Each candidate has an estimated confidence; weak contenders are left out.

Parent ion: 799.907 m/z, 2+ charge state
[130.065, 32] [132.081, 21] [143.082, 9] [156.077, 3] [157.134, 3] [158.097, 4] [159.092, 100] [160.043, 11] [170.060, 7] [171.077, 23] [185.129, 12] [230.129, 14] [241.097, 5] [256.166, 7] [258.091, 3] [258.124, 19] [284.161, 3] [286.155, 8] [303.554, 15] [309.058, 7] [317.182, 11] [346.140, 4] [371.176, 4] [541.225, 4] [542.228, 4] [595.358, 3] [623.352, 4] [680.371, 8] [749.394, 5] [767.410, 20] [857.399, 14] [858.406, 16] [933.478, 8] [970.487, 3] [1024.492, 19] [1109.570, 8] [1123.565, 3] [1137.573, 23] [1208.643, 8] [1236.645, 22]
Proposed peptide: LAVTTHGSPC[+57.0215]LVWAS
Confidence: 99%
Mods: carbamidomethylation on C10; Intensity explained: 55%; Bonds covered: 7 of 14; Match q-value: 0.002; Protein match: Prothrombin (F2, F7BFJ1); Taxon: Equus caballus; Measured neutral mass: 1597.799 Da; Stretches of unproven order: L1-A2, V3-H6, P9-C10, W13-S15
Ion assignments:
mz,ion
157.134,a2
159.092,W immonium
185.129,b2
230.129,WA-CO internal
258.091,PC[+57.0215] internal
258.124,WA internal
286.155,VW internal
371.176,PC[+57.0215]L internal
595.358,a6
623.352,b6
680.371,b7
749.394,b8-H2O
767.410,b8
1024.492,b10
1137.573,b11
1208.643,a12
1236.645,b12

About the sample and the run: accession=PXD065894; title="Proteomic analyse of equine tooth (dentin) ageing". In terms of species, the sample is from Equus caballus. Experimental condition: material: dentin. Protease used: trypsin. MS/MS acquired on Q Exactive HF.